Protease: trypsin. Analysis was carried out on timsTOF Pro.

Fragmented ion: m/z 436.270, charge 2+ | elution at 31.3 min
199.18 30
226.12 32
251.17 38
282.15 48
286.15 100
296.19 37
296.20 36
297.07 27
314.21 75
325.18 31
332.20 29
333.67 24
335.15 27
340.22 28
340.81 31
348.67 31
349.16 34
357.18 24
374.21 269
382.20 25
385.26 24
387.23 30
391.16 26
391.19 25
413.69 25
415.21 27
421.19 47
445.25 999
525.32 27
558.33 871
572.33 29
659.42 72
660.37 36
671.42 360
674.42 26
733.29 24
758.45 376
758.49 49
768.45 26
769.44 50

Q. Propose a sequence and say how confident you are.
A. LSLIAAAGR
Match confidence: high
Lower-ranked matches: none close

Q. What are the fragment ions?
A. 374.21 -> y4; 445.25 -> y5 +A; 558.33 -> y6 +I; 671.42 -> y7 +L; 758.45 -> y8 +S; 314.21 -> b3 +LSL; 286.15 -> y3-NH3; 357.18 -> y4-NH3